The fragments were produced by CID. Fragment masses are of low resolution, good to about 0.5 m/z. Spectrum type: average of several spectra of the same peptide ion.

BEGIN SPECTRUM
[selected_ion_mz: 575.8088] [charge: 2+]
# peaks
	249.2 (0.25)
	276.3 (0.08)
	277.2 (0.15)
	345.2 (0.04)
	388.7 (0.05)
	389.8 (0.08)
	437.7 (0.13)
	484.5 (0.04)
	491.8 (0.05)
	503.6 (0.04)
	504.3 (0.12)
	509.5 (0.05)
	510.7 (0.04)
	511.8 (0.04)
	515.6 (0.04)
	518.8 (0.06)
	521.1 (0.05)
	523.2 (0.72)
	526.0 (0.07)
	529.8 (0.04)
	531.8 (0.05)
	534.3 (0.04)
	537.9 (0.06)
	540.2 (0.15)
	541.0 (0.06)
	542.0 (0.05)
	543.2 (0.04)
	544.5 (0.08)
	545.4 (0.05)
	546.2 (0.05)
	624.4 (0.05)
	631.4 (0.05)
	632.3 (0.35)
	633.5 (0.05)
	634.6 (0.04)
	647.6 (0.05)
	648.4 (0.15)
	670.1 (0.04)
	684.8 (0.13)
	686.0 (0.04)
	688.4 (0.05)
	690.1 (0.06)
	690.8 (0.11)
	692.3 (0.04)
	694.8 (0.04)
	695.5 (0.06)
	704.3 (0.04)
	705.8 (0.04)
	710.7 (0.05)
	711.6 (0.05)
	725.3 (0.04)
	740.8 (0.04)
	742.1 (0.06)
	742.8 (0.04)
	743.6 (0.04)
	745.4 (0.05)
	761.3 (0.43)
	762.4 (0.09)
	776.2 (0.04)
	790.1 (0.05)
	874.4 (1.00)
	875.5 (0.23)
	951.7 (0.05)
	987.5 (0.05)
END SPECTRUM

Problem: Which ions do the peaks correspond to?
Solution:
276.3  y2 +TR
504.3  y4 +DL
632.3  y5 +Q
761.3  y6 +E
874.4  y7 +L
437.7  y7(2+)
987.5  y8 +L
277.2  b2 +YL
745.4  b6-NH3
249.2  a2

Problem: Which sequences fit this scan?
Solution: YLLEQDLTR
Estimated confidence: secure, 99%

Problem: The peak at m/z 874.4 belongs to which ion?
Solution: The peak at m/z 874.4 is the ion y7, which here means the last 7 residues (LEQDLTR), charge 1+.